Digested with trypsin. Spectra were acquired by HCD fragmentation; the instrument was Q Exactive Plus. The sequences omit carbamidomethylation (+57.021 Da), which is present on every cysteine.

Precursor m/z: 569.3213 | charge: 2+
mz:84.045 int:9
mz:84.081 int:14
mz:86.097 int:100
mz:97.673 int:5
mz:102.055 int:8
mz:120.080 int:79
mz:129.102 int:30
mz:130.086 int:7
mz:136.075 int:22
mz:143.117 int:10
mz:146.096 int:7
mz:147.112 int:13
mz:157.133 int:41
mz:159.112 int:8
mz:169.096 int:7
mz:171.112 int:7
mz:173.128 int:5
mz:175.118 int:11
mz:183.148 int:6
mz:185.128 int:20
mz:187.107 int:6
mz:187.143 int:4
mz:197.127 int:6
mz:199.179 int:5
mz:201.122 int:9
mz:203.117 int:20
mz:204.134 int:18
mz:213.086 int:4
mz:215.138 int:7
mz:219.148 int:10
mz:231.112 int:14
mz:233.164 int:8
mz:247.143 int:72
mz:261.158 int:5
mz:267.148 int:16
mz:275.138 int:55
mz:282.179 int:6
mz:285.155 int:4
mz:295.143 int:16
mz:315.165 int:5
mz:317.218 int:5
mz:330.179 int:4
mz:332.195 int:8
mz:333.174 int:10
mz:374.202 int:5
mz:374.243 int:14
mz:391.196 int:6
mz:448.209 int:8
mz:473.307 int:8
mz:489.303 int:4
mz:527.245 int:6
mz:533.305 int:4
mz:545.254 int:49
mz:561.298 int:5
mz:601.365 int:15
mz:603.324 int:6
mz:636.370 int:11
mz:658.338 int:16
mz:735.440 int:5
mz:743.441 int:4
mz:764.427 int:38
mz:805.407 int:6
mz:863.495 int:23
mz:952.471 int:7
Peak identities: y1 +K 147.11, y2 +G 204.13, y3 +I 317.22, y4 +G 374.24, y5 +V 473.31, y7 +GA 601.37, y8 +Y 764.43, y9 +V 863.50, b2 +[Delta:H(2)C(2)]-TF 275.14, b3 +V 374.20, y1-H2O 129.10, y1-NH3 130.09, y2-NH3 187.11, a2 247.14, internal AV-CO 143.12, internal AV 171.11, internal GAVG 285.16, internal VYGA 391.20, Imm-K-NH3 84.08, Imm-L/I 86.10, Imm-F 120.08, Imm-Y 136.08
Match: [Delta:H(2)C(2)]-TFVYGAVGIGK
Certainty: 0.75